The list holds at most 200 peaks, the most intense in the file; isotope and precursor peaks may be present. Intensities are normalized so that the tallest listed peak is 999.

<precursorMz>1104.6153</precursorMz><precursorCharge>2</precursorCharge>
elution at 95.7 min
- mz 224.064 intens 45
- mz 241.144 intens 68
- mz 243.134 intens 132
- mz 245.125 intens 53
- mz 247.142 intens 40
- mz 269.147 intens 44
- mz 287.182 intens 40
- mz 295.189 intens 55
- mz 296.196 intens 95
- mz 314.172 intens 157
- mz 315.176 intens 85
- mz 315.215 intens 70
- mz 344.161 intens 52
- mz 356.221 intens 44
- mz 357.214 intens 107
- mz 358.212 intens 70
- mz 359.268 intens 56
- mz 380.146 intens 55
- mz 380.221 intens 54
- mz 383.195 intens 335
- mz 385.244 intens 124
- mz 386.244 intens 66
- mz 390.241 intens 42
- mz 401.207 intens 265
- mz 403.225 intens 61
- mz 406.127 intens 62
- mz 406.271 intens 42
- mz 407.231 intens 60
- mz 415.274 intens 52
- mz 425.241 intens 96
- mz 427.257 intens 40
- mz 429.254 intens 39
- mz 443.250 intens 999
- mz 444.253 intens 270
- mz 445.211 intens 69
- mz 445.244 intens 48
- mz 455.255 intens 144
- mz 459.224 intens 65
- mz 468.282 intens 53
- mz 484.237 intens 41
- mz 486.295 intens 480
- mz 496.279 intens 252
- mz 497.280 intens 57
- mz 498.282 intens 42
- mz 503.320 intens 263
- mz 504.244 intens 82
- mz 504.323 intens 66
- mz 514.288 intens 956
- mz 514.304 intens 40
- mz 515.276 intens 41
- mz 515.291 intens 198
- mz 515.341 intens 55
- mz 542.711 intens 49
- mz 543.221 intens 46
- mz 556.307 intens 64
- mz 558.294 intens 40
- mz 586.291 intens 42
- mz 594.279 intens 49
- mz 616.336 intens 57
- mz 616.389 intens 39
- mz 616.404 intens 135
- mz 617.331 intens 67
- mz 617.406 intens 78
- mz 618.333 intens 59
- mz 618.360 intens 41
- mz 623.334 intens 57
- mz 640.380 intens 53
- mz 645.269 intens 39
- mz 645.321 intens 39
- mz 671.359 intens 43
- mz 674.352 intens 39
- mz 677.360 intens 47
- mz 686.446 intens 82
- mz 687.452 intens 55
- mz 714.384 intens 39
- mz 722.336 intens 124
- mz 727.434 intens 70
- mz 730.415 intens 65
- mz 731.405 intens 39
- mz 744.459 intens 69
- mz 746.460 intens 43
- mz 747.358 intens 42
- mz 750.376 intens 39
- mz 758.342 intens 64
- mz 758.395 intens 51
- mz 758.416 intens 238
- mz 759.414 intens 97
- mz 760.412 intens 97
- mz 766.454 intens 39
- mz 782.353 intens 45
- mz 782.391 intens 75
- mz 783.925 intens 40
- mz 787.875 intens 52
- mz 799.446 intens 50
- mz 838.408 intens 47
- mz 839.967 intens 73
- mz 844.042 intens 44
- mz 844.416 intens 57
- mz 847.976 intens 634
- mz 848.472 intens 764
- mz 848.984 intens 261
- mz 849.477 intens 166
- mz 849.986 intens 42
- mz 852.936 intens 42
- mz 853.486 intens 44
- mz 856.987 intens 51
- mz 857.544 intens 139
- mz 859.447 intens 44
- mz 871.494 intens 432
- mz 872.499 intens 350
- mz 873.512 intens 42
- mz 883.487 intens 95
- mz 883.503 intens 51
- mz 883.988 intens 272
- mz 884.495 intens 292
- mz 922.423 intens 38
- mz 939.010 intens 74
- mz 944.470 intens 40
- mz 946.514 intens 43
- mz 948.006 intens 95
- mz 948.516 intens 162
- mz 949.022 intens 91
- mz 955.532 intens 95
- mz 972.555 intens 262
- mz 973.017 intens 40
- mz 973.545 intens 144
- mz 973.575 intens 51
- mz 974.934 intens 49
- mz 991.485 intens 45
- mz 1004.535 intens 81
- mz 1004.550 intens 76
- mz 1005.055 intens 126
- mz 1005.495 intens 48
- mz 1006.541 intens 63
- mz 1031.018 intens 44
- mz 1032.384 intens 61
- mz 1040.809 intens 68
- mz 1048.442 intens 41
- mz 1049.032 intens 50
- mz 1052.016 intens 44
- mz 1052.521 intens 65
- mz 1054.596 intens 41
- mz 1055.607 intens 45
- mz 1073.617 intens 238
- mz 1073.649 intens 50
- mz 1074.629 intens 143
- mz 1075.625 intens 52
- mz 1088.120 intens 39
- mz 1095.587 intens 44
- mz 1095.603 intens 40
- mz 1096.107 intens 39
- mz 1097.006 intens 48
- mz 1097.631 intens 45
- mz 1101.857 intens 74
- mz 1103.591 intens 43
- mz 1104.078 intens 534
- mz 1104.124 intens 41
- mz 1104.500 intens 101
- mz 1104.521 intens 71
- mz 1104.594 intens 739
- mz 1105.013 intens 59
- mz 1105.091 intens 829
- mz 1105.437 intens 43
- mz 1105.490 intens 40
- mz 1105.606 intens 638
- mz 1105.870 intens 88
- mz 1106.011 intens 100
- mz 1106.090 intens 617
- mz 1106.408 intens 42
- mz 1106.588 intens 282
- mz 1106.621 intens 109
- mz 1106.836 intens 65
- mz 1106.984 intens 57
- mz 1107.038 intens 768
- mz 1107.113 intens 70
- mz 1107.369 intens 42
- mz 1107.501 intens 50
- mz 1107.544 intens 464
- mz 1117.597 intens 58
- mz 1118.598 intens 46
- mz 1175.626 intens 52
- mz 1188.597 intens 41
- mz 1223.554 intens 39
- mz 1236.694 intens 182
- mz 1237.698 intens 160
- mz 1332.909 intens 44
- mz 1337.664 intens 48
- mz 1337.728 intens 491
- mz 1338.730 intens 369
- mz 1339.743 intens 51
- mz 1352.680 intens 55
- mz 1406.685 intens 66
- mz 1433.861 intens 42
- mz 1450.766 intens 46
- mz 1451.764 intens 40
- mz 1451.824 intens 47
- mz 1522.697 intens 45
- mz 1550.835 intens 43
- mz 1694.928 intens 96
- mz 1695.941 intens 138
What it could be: no reliable match
Observed mass: 2207.216 Da

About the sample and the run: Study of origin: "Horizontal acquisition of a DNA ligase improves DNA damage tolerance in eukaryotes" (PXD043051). The biological source of the sample is Adineta vaga. Conditions of this sample: material: whole animal soluble protein extract. The proteins underwent trypsin digestion. These spectra were measured on timsTOF Pro.